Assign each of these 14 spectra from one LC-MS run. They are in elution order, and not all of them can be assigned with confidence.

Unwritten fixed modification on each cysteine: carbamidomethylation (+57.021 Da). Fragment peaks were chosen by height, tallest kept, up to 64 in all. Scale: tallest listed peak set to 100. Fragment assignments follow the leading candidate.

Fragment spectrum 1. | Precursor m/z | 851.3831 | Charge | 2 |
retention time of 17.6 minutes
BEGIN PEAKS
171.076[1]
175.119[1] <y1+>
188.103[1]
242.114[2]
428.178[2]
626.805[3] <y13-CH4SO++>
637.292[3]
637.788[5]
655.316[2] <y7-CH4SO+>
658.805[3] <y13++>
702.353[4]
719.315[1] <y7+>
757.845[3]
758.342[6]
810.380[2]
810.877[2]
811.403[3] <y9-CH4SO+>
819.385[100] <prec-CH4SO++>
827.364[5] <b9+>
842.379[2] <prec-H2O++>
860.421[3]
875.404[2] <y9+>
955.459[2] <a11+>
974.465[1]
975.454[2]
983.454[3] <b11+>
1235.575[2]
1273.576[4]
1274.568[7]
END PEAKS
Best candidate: GAAGEP(ox)GRDGVP(ox)GGP(ox)GM(ox)R
ID confidence: 35%
Other possibilities: anything else (65%)

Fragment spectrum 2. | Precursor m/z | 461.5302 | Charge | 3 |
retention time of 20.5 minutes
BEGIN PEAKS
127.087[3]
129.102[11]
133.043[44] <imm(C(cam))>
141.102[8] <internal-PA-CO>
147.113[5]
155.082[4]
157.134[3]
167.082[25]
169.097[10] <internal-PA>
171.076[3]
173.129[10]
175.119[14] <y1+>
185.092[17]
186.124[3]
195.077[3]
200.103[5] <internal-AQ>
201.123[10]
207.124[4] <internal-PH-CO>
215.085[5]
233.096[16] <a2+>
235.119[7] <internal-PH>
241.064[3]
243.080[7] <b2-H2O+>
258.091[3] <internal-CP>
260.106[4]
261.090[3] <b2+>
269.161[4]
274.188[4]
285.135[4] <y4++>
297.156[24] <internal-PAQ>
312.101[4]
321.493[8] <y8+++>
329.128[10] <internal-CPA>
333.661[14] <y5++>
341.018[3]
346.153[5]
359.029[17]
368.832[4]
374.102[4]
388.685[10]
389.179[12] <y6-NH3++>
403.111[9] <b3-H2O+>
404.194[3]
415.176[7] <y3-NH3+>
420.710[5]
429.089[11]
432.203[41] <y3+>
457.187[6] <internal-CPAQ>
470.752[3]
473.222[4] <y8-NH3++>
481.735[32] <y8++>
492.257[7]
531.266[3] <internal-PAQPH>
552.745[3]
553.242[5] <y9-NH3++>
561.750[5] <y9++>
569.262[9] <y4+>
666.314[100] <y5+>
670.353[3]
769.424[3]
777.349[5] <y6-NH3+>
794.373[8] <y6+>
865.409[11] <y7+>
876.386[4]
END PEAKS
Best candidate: EMCPAQPHPCR
ID confidence: 99%
PTMs: only the fixed ones | Residues the ladder does not order: E1-M2, P9-C10

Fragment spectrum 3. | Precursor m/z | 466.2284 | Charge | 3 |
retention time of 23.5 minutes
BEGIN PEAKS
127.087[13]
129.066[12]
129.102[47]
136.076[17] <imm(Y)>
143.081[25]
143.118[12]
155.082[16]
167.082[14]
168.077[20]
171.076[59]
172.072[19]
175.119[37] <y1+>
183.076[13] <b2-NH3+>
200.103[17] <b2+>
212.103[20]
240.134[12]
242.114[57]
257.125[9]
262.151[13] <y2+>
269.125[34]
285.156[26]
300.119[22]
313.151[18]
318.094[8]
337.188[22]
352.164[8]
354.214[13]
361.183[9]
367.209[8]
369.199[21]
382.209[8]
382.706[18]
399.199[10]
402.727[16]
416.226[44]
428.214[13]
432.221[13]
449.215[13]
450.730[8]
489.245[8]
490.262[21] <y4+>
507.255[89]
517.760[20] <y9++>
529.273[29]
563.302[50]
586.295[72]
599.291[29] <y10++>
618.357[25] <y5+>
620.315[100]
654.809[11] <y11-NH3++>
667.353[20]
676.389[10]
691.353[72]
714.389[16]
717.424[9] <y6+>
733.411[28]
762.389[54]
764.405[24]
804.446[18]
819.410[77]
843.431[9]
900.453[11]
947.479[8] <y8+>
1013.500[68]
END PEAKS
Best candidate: AQYSDDVKVESR
ID confidence: 90%
PTMs: none | Residues the ladder does not order: A1-Q2, V9-E10

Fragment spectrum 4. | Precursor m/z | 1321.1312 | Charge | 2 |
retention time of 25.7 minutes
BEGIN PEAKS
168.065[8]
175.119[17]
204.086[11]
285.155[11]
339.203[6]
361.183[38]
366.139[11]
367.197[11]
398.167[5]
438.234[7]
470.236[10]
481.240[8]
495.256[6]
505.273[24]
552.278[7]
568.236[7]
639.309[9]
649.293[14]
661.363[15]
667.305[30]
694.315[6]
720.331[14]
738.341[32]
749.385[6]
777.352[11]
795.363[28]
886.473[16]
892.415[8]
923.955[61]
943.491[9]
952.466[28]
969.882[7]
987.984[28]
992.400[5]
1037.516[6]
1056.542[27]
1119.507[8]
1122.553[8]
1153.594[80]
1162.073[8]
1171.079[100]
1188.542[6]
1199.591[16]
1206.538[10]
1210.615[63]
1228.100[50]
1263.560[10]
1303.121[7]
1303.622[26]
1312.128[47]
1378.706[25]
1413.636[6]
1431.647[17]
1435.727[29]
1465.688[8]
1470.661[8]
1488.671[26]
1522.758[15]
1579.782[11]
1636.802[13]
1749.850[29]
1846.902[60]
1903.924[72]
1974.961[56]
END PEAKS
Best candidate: none found

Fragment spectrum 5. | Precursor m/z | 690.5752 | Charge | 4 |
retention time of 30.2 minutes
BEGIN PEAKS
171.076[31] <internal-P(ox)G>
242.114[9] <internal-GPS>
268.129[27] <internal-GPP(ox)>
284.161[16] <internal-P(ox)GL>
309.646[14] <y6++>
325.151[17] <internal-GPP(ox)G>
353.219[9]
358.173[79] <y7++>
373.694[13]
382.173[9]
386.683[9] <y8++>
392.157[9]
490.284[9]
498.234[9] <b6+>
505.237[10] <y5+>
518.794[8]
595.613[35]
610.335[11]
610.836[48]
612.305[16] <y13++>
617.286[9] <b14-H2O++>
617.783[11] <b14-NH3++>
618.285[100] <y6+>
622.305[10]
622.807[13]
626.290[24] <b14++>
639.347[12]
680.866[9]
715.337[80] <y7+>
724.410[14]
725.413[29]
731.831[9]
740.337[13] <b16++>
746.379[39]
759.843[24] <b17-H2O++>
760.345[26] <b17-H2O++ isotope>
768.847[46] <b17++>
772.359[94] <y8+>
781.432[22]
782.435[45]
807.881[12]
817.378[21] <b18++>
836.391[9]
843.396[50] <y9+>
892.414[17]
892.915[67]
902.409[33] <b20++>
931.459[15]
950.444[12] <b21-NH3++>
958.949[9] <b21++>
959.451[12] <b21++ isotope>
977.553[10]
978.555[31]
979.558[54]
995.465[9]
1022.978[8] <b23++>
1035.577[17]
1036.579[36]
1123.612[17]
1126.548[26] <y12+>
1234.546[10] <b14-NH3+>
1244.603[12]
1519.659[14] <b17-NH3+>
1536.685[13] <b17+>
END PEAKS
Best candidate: QGPSGASGERGPP(ox)GPMGPP(ox)GLAGPP(ox)GESGR
ID confidence: 35%
Other possibilities: anything else (65%)

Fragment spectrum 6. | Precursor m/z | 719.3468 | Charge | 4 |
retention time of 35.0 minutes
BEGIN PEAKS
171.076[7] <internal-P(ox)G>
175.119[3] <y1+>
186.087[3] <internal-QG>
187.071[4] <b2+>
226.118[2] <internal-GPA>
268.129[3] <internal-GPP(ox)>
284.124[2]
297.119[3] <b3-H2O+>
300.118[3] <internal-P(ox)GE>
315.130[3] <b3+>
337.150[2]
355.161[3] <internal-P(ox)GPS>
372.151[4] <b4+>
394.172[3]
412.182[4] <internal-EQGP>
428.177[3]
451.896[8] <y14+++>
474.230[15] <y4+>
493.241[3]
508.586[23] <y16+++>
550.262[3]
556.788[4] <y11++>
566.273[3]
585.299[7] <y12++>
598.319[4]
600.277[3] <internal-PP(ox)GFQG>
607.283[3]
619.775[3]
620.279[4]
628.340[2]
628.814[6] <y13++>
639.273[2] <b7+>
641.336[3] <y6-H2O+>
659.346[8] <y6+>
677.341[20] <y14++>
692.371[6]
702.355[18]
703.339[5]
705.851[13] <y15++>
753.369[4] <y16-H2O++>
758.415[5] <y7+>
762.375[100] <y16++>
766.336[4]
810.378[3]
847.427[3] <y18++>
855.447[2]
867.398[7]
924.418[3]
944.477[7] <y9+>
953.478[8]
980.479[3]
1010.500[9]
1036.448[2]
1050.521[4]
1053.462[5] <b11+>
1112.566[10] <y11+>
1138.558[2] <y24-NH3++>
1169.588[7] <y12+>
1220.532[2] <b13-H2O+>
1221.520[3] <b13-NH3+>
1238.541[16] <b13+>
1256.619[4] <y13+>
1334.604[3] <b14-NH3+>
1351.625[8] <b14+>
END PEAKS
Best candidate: GEQGPP(ox)GPP(ox)GFQGLP(ox)GPSGPAGEVGKP(ox)GER
ID confidence: 65%
Other possibilities: anything else (35%)

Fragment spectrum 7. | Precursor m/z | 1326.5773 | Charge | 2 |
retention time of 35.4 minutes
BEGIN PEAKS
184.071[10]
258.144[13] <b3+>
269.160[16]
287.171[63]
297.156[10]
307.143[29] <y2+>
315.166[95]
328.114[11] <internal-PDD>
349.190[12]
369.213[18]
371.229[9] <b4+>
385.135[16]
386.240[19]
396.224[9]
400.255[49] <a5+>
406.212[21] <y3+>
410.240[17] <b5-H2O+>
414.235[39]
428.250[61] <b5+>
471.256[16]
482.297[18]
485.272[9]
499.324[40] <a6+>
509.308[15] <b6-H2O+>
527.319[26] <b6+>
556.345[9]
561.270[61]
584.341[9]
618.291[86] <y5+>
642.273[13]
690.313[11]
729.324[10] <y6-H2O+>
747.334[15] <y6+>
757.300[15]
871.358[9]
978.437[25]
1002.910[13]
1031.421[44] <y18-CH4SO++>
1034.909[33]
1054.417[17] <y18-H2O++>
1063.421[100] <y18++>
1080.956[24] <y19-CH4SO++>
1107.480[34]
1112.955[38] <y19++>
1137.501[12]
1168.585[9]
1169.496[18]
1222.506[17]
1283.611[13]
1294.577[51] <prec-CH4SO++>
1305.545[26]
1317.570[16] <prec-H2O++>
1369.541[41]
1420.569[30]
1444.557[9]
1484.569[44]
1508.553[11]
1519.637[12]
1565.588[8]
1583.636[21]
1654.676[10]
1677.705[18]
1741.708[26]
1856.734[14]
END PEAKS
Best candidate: SGIIGVPDDSAVDM(ox)DECKEPDVCK
ID confidence: 70%
Other possibilities: SGIIVGPDDSAVDM(ox)DECKEPDVCK (5%); anything else (25%)

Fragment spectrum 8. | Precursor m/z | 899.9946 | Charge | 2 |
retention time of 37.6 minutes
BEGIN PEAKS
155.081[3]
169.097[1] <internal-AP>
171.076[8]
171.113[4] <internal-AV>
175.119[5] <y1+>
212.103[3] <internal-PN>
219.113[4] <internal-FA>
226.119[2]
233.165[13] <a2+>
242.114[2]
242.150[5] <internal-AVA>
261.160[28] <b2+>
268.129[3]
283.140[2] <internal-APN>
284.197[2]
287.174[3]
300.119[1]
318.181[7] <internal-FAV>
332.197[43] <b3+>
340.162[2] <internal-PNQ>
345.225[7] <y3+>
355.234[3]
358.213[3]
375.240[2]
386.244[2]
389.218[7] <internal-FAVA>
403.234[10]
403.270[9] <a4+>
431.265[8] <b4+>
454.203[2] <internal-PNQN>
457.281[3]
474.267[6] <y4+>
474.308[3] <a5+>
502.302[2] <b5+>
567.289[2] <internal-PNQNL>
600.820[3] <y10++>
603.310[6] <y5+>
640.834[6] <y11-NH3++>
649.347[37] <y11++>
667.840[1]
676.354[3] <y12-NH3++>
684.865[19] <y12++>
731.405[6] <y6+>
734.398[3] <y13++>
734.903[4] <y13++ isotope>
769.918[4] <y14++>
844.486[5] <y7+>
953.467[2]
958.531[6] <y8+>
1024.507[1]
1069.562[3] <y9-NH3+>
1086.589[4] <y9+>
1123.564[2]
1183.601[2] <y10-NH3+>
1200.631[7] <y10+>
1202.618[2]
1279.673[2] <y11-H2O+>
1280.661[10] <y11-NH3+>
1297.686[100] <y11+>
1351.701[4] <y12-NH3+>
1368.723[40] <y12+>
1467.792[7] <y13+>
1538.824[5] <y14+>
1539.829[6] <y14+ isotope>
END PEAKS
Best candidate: LFAVAPNQNLKEQ(deam)GLR
ID confidence: 99%
PTMs: deamidation on Q13 | Residues the ladder does not order: L1-F2, G14-L15

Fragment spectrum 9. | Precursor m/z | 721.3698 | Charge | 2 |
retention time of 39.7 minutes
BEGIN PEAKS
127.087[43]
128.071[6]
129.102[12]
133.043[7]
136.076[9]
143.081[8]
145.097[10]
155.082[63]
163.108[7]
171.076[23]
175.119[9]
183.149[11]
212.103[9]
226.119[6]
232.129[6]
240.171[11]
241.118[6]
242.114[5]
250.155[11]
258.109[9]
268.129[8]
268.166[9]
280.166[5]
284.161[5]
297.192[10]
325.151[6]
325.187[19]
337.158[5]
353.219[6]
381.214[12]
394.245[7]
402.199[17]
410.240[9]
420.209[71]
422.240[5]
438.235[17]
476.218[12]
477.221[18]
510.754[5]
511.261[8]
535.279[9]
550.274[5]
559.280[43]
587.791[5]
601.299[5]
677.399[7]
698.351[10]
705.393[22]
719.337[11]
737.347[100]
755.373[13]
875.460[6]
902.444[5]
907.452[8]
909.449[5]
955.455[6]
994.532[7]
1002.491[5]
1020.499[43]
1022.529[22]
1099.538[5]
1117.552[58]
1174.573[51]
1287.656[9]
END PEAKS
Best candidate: no peptide assigned

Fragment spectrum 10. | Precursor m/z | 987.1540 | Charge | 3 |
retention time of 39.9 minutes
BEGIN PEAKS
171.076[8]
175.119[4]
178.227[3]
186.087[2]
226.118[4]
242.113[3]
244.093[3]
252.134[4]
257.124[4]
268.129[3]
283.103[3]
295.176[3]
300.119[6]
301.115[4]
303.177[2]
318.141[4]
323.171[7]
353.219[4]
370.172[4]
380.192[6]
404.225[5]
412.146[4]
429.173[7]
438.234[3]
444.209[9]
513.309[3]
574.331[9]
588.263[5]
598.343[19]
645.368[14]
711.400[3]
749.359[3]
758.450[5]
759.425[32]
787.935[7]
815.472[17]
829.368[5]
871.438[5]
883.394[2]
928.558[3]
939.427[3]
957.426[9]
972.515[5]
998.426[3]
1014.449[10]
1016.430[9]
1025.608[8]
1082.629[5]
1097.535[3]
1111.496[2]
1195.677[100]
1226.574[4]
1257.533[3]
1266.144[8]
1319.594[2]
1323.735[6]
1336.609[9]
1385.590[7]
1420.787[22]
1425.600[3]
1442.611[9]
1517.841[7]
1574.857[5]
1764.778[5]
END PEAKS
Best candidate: not identified

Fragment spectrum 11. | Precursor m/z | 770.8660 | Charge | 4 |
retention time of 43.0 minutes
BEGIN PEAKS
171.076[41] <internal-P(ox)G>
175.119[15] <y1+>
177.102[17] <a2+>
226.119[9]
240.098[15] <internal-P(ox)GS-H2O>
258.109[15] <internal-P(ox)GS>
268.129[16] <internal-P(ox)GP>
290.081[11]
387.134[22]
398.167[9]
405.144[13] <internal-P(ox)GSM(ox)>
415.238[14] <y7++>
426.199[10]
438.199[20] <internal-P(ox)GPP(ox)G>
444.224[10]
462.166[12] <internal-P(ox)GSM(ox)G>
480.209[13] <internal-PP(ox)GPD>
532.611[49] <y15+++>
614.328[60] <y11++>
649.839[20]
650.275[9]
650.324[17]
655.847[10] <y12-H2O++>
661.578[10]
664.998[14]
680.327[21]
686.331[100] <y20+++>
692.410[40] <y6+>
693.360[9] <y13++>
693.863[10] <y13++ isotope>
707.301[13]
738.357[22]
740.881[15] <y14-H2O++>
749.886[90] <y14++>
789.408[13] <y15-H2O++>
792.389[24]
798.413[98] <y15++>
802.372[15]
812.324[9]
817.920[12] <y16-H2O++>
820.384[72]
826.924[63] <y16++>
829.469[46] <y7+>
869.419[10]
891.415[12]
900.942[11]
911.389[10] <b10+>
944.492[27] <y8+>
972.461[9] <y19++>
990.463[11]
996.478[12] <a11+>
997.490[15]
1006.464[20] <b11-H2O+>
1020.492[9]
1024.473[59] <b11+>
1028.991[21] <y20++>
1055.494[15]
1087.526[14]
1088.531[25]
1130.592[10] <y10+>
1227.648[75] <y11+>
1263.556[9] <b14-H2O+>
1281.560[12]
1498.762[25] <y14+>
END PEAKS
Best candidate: GFP(ox)GPP(ox)GPDGLP(ox)GSM(ox)GPP(ox)GTPSVDHGFLVTR
ID confidence: 30%
Other possibilities: anything else (70%)

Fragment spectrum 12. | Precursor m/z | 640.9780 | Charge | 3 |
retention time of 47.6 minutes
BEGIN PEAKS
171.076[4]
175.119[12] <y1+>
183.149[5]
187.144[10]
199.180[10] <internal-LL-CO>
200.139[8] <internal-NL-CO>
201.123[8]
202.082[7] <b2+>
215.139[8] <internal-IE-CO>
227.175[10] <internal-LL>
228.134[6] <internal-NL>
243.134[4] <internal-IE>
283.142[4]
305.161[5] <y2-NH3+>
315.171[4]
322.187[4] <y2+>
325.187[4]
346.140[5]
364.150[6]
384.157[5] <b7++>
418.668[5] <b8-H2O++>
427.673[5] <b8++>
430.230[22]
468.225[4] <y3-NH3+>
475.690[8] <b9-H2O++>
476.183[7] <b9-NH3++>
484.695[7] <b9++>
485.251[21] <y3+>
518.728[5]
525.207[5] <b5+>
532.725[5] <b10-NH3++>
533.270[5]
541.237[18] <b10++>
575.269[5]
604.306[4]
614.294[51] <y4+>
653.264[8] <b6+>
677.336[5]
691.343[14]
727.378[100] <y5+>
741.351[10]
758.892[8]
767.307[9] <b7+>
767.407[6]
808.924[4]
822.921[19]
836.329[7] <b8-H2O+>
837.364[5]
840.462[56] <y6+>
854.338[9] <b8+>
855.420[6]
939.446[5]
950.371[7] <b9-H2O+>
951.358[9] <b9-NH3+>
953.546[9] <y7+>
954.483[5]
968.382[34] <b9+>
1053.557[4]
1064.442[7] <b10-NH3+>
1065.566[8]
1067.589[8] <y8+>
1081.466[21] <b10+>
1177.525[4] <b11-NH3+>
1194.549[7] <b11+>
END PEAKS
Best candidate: NSAHDQNSNLLIEYFR
ID confidence: 99%
PTMs: none | Residues the ladder does not order: N1-S2, A3-D5

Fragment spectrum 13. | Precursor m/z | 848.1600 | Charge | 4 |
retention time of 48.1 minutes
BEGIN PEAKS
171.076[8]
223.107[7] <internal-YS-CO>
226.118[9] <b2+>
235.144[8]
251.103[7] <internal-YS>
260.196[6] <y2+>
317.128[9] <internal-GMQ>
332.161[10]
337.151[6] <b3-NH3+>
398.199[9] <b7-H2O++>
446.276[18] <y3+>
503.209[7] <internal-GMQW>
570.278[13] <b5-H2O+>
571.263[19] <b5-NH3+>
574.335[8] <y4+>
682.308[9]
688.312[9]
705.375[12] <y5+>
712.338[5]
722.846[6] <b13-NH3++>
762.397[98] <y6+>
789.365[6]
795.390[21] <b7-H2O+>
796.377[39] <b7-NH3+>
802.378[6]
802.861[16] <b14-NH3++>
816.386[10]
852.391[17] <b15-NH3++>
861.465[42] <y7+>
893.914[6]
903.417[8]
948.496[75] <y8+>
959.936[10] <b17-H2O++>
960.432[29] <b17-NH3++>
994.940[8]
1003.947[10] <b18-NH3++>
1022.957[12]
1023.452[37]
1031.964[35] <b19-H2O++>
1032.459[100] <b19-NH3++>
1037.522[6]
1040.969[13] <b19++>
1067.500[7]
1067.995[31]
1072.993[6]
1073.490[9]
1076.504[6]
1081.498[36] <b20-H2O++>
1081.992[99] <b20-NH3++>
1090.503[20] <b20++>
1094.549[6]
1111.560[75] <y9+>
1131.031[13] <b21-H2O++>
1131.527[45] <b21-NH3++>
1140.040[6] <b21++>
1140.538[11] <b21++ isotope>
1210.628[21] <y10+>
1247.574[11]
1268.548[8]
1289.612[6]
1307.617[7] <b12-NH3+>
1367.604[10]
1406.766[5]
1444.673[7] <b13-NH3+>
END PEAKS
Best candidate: QPQPHPQPPPYGHCVTDSGVVYSVGMQWLK
ID confidence: 90%
PTMs: only the fixed ones | Residues the ladder does not order: Q1-P2, Q3-G19, L29-K30

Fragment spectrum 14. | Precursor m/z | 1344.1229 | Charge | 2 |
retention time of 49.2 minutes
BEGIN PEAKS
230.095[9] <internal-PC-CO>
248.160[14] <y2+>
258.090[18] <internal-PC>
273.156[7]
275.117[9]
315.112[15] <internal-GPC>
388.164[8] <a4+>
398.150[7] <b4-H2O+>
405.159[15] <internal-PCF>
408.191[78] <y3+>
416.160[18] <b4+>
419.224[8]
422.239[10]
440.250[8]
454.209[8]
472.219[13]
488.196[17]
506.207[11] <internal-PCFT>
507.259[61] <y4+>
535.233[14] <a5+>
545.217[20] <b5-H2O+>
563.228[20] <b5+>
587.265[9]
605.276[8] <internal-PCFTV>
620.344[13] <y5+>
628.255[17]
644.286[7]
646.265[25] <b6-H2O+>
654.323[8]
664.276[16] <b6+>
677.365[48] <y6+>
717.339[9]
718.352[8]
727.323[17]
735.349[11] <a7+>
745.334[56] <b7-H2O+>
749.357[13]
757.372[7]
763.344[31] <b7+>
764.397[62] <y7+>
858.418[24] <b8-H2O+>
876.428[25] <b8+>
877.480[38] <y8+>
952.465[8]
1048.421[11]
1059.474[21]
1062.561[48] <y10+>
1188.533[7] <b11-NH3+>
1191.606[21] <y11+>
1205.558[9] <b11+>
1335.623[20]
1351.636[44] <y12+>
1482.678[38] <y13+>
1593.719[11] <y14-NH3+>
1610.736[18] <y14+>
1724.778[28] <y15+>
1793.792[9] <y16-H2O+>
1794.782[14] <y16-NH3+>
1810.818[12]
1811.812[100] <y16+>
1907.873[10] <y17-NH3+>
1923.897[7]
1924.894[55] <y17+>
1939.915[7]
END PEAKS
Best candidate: TGPCFTVISNQMCQ(deam)GQLSGIVCTK
ID confidence: 99%
PTMs: deamidation on Q14 | Residues the ladder does not order: T1-C4, G15-Q16, T23-K24

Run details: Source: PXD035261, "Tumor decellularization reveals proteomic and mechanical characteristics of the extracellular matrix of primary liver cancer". Sample from Homo sapiens. The study characterizes the extracellular matrix of primary liver cancers (hepatocellular carcinoma and cholangiocarcinoma) by decellularizing tumor and adjacent liver tissue and profiling the matrix proteome, alongside mechanical testing. Tumor and adjacent non-tumor matrix scaffolds from patients were analyzed by label-free proteomics, some with repeat injections. Enzyme: trypsin. Mass spectrometer Orbitrap Fusion Lumos, fragmentation HCD.